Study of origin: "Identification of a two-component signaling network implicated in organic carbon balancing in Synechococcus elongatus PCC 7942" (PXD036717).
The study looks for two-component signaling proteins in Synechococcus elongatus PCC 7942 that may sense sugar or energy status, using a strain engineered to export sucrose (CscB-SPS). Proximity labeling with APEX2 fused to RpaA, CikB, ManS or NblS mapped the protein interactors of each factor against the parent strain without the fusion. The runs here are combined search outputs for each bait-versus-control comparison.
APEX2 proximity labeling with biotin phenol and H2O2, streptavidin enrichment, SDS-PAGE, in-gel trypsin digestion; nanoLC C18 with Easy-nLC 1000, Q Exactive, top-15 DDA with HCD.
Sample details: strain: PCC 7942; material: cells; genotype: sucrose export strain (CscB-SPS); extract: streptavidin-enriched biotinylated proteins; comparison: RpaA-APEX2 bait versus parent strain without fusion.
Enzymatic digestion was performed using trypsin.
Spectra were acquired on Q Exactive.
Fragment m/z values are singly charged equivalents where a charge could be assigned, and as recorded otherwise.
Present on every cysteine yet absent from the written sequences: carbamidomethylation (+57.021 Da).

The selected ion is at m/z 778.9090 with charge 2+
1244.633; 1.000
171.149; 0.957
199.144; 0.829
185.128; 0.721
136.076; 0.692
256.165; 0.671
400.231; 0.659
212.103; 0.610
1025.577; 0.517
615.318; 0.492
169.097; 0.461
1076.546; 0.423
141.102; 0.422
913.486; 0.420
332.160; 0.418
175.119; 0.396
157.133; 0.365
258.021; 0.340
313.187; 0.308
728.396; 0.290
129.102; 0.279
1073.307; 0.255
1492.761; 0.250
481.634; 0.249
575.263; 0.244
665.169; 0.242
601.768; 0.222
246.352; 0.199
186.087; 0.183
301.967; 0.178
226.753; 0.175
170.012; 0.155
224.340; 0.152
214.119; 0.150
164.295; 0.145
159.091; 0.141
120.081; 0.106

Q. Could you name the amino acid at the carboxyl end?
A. R (arginine).

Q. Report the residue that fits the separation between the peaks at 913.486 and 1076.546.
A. The peaks are 163.060 apart, matching tyrosine (Y) with residue mass 163.063.

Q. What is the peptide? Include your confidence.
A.
* VVNPAYNALSQPQR | 0.99

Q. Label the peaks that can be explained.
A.
- 136.08: Imm-Y
- 141.10: PA-CO internal
- 157.13: AL-CO internal
- 169.10: PA internal
- 171.15: a2
- 175.12: y1
- 185.13: AL internal
- 186.09: NA internal
- 199.14: b2
- 212.10: NP internal
- 214.12: VN internal
- 313.19: b3
- 332.16: PAY internal
- 400.23: y3
- 615.32: y5
- 728.40: y6
- 913.49: y8
- 1076.55: y9
- 1244.63: y11

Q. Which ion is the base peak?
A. You are looking at y11 at m/z 1244.633, which corresponds to the last 11 residues (PAYNALSQPQR), charge 1+.

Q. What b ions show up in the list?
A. b2 and b3.

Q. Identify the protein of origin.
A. Heat shock protein DnaJ-like (Synpcc7942_0812, Q31Q25), residues 67 to 80.